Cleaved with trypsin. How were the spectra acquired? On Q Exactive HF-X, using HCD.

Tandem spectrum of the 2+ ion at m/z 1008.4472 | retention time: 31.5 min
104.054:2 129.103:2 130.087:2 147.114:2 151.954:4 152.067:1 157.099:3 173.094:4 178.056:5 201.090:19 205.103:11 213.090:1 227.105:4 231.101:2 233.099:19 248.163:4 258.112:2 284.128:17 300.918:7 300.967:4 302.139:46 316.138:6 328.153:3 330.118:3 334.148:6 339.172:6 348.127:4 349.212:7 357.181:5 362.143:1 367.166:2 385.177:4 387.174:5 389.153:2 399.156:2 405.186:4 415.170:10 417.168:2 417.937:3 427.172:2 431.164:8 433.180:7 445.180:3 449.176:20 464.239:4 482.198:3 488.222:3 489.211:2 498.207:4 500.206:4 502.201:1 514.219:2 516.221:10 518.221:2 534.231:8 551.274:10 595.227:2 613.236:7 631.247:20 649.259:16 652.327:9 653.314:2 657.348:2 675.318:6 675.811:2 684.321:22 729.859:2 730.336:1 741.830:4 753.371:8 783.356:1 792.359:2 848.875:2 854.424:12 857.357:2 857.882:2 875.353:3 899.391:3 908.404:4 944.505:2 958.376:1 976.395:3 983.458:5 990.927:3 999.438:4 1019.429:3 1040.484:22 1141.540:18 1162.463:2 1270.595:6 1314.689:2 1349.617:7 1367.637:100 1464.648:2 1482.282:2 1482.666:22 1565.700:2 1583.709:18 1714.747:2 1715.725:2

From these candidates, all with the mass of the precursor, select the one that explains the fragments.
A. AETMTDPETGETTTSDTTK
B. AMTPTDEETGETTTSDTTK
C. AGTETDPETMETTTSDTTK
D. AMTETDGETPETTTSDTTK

A = AETMTDPETGETTTSDTTK. The counts of b and y ions that match are 28 for A, 14 for B, 10 for C and 19 for D.

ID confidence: 99%
Fragment assignments:
  1367.637 y(13)
  302.139 b(3)
  684.321 y(13)^2
  1040.484 y(10)
  1482.666 y(14)
  631.247 b(6)-18
  449.176 int. TMTD
  201.090 b(2)
  233.099 int. TM
  1141.540 y(11)
  1583.709 y(15)
  284.128 b(3)-18
  649.259 b(6)
  854.424 y(8)
  205.103 int. TM-28
  516.221 b(5)-18
  415.170 b(4)-18
  551.274 y(5)
  652.327 y(6)
  753.371 y(7)
  534.231 b(5)
  1349.617 y(13)-18
  433.180 b(4)
  349.212 y(3)
  675.318 y(13)-18^2
  316.138 int. TMT-18
  334.148 int. TMT
  1270.595 y(12)
  983.458 y(9)
  173.094 a(2)
  999.438 precursor-18^2
  348.127 int. MTD
  405.186 a(4)
  248.163 y(2)
  741.830 y(14)^2
  908.404 y(17)^2
  464.239 y(4)
  227.105 int. PE
  385.177 int. PETG
  328.153 int. PET
  899.391 y(17)-18^2
  330.118 int. MTD-18
  875.353 b(8)
  976.395 b(9)
  445.180 int. MTDP
  1162.463 b(11)
  417.168 int. ETGE
  147.114 y(1)
  514.219 int. PETGE
  792.359 y(15)^2
  1714.747 y(16)
  857.882 y(16)^2
  857.357 b(8)-18
  848.875 y(16)-18^2
  104.054 imm M
  231.101 int. ET
  130.087 y(1)-17
  129.103 y(1)-18
  1464.648 y(14)-18
  1565.700 y(15)-18
  675.811 y(13)-17^2
  362.143 int. ETM
  213.090 int. DP
  783.356 y(15)-18^2